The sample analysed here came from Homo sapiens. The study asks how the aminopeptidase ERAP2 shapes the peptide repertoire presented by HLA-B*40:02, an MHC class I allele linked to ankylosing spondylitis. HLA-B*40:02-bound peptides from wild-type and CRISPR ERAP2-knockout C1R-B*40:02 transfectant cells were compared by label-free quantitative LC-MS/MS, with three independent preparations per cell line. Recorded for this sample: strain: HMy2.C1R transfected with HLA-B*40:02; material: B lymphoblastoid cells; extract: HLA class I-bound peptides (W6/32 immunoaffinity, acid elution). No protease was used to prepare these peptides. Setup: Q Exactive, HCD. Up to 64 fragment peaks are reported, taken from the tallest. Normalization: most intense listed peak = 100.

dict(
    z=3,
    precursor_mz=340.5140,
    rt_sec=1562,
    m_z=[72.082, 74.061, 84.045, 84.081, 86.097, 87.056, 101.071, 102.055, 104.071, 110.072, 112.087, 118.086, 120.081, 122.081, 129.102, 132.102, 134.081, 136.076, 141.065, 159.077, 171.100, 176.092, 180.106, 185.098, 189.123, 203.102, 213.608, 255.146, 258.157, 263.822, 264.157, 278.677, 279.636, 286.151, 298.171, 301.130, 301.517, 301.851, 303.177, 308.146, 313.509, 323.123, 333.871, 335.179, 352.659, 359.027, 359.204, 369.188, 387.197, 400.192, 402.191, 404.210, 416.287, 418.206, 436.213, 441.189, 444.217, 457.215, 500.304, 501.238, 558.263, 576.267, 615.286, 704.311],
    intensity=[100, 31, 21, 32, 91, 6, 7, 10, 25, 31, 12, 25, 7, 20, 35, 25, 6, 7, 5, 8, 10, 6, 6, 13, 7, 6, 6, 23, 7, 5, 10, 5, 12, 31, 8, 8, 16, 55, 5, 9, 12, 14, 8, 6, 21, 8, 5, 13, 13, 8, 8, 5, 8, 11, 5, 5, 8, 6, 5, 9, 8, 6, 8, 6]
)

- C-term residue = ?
  The residue is leucine or isoleucine (L/I).

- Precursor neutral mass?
  Neutral mass: 1018.520 Da; formula: (m/z − 1.00728) × 3.

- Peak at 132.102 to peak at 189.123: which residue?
  They sit 57.021 apart, and that matches glycine (G) (residue mass 57.021).

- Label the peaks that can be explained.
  [(132.102, "y1"), (189.123, "y2"), (416.287, "y4"), (286.151, "b2"), (400.192, "b3"), (457.215, "b4"), (436.213, "b8-NH3 2+"), (258.157, "a2"), (72.082, "imm(V)"), (84.045, "imm(E-H2O)"), (84.081, "imm(K-NH3)"), (86.097, "imm(L/I)"), (87.056, "imm(N)"), (102.055, "imm(E)"), (112.087, "imm(R-NH3)")]

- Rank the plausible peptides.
  1) RENGM[Oxidation]KVGL: 0.95

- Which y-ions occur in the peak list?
  y1, y2 and y4.

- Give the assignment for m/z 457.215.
  m/z 457.215 is identified as b4, representing the first 4 residues (RENG), charge 1+.

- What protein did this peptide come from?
  Ribulose-phosphate 3-epimerase (RPE, Q96AT9), residues 109 to 117; it is shared, with other genes numbering 1.

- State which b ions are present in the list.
  b2, b3 and b4.